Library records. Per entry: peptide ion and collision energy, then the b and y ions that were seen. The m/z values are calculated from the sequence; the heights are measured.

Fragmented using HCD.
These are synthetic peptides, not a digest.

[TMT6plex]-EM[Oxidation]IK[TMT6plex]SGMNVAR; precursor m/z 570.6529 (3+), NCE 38
175.119 100 y1+
230.137 6 y4++
246.156 4 y2+
345.224 2 y3+
359.213 26 b1+
459.267 6 y4+
488.799 7 b4++
532.315 4 b5++
546.313 19 y8++
560.825 13 b6++
590.308 4 y5+
602.855 28 y9++
626.346 11 b7++
647.329 15 y6+
676.373 7 y10++
683.367 37 b8++
732.901 13 b9++
734.361 15 y7+
768.420 9 b10++

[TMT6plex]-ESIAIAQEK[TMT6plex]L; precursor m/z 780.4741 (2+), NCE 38
359.213 55 b1+
446.245 64 b2+
489.360 46 y2+
559.329 54 b3+
618.402 25 y3+
630.366 100 b4+
714.927 27 b9++
743.450 59 b5+
746.461 30 y4+
814.487 32 b6+
817.498 61 y5+
930.582 22 y6+
942.546 16 b7+
1001.619 29 y7+
1071.588 14 b8+
1114.703 8 y8+
1201.735 18 y9+

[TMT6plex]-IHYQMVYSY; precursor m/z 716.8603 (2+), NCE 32
182.081 5 y1+
269.113 9 y2+
343.254 3 b1+
386.221 100 b4++
432.177 2 y3+
451.741 58 b5++
480.313 12 b2+
501.276 14 b6++
582.807 1 b7++
626.323 1 b8++
643.377 14 b3+
771.435 17 b4+
902.476 18 b5+
1001.544 13 b6+
1164.607 2 b7+

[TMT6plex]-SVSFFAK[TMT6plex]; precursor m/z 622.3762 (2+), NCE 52
317.202 100 b1+
376.276 30 y1+
416.271 41 b2+
447.313 18 y2+
503.303 54 b3+
594.381 6 y3+
650.371 11 b4+
797.440 2 b5+

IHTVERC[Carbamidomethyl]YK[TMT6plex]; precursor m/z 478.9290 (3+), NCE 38
251.150 23 b2+
352.198 2 b3+
376.276 12 y1+
428.239 6 y4++
492.760 4 y5++
539.339 6 y2+
542.295 21 y6++
592.818 100 y7++
661.348 10 y8++
699.370 6 y3+

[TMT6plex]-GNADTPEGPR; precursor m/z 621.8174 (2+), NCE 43
175.119 23 y1+
272.172 6 y2+
287.192 5 b1+
329.193 84 y3+
401.235 14 b2+
472.272 10 b3+
555.289 16 y5+
587.299 100 b4+
656.336 71 y6+
688.346 29 b5+
771.363 4 y7+
914.442 15 b7+
971.463 6 b8+

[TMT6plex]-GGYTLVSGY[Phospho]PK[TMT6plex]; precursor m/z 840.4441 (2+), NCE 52
287.192 42 b1+
344.213 84 b2+
376.276 29 y1+
473.328 58 y2+
507.276 100 b3+
608.324 100 b4+
721.408 32 b5+
820.477 11 b6+
907.509 4 b7+
964.530 2 b8+

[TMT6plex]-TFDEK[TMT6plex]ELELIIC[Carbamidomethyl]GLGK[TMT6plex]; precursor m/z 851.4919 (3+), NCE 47
331.218 24 b1+
376.276 27 y1+
433.297 54 y2+
478.286 8 b2+
495.304 5 y7++
540.310 10 b5++
546.381 15 y3+
593.313 62 b3+
603.403 33 y4+
604.832 52 b6++
661.374 36 b7++
722.356 18 b4+
725.895 100 b8++
763.433 35 y5+
782.437 27 b9++
838.979 3 b10++
876.517 18 y6+
989.602 6 y7+
1079.614 3 b5+
1102.686 2 y8+
1208.656 6 b6+
1321.740 2 b7+
1450.783 7 b8+
1563.867 2 b9+

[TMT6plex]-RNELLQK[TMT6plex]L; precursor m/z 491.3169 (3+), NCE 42
132.102 36 y1+
193.639 12 b1++
250.661 15 b2++
315.182 100 b3++
371.724 27 b4++
386.271 12 b1+
428.266 15 b5++
489.360 56 y2+
492.295 23 b6++
500.314 6 b2+
617.418 42 y3+
629.357 18 b3+
730.502 22 y4+
742.441 15 b4+
843.586 4 y5+
855.525 12 b5+
983.584 9 b6+
1086.672 2 y7+

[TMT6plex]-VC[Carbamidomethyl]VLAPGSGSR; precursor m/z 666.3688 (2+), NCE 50
175.119 48 y1+
232.117 59 y5++
262.151 5 y2+
316.162 2 y7++
319.172 8 y3+
329.239 51 b1+
406.204 7 y4+
463.226 4 y5+
489.269 100 b2+
560.279 20 y6+
588.338 62 b3+
631.316 15 y7+
701.422 38 b4+
744.400 11 y8+
772.459 13 b5+
843.468 6 y9+
1003.499 10 y10+